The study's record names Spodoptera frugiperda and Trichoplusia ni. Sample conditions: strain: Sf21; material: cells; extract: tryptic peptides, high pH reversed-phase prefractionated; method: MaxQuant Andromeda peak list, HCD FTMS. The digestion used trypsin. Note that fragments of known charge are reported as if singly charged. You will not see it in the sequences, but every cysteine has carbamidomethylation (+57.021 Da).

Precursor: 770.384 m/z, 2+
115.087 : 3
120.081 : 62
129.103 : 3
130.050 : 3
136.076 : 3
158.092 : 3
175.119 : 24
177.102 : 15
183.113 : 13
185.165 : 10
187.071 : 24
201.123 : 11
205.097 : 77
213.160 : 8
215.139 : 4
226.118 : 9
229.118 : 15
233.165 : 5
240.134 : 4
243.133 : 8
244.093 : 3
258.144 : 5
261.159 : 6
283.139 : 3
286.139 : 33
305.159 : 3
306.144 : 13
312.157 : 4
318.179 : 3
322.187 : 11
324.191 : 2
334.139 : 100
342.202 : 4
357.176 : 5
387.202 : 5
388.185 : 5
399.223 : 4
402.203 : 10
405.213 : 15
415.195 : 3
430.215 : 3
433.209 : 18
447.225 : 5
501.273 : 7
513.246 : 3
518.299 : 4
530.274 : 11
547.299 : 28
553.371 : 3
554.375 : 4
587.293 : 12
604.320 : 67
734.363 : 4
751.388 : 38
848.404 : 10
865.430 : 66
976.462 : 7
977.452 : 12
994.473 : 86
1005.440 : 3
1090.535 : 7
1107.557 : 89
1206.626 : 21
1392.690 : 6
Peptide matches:
1) FGEVLENFGPQFR: almost certain, 99%
Molecular formula: C72H102N18O20; Monoisotopic mass: 1538.7518 Da; Share of listed intensity explained: 90%; Bonds covered: 11 of 12; Residues whose order the peaks leave open: P10-Q11
Assignments: 334.139 is b(3), 1107.557 is y(9), 994.473 is y(8), 205.097 is b(2), 604.320 is y(5), 865.430 is y(7), 120.081 is immonium F, 751.388 is y(6), 286.139 is int GEV, 547.299 is y(4), 187.071 is int GE, 175.119 is y(1), 1206.626 is y(10), 433.209 is b(4), 229.118 is int EV, 405.213 is a(4), 177.102 is a(2), 306.144 is a(3), 587.293 is y(5)-NH3, 977.452 is y(8)-NH3, 530.274 is y(4)-NH3, 201.123 is int EV-CO, 322.187 is y(2), 848.404 is y(7)-NH3, 185.165 is int VL-CO, 226.118 is int PQ, 213.160 is int VL, 243.133 is int LE, 976.462 is y(8)-H2O, 1392.690 is y(12), 357.176 is int LEN, 734.363 is y(6)-NH3, 399.223 is int GEVL, 215.139 is int LE-CO, 342.202 is int EVL, 244.093 is int EN, 158.092 is y(1)-NH3, 415.195 is b(4)-H2O, 283.139 is int GPQ, 305.159 is y(2)-NH3, 324.191 is int EVL-H2O